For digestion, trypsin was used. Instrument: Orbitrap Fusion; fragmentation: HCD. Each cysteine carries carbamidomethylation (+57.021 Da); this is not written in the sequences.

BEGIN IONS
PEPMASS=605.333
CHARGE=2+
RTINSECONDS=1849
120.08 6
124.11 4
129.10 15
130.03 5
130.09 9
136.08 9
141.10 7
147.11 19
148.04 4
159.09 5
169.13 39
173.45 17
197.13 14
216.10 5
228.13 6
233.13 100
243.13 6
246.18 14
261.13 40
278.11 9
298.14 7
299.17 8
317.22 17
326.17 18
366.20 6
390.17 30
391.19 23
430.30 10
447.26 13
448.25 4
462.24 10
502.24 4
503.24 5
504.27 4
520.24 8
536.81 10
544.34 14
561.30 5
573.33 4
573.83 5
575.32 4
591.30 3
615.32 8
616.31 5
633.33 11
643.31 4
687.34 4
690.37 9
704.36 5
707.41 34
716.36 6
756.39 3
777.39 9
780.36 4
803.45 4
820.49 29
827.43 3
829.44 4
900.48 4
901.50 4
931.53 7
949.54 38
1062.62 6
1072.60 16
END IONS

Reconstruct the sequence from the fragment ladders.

In neutral form, the 2+ precursor at m/z 605.333 has a mass of 1208.651 Da.

Stepping through the y ions from the C-terminus, beginning from water plus a proton (19.018):
y1 147.11: +128.09 = K
y2 246.18: +99.07 = V
y3 317.22: +71.04 = A
y4 430.30: +113.08 = L/I
y5 544.34: +114.04 = N
y6 707.41: +163.07 = Y
y7 820.49: +113.08 = L/I
y8 949.54: +129.05 = E
y9 1062.62: +113.08 = L/I
From the end of the y ladder to the whole peptide (MH+): 147.04 = M(+15.99)

The b ions, taken from the N-terminus, build up from a proton (1.007):
b2 261.13: +260.12 = a mass that would fit L/I + M(+15.99), or P + Y
b3 390.17: +129.04 = E
b? 780.36: +390.19 = an open gap

Peptide matched to the spectrum: M[Oxidation]LEIYNLAVK, computed mass 1208.647 Da. Note that the steps do not separate L from I.

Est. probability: 99%
Peak labels:
129.10  y1-18
130.09  y1-17
136.08  imm. Y
147.11  y1
197.13  b2-64
228.13  int NL
233.13  a2
243.13  int LE
246.18  y2
261.13  b2
278.11  int YN
299.17  int NLA
317.22  y3
326.17  b3-64
390.17  b3
430.30  y4
462.24  int YNLA
520.24  int EIYN
544.34  y5
707.41  y6
716.36  b6-64
780.36  b6
820.49  y7
829.44  b7-64
900.48  b8-64
931.53  y8-18
949.54  y8
1062.62  y9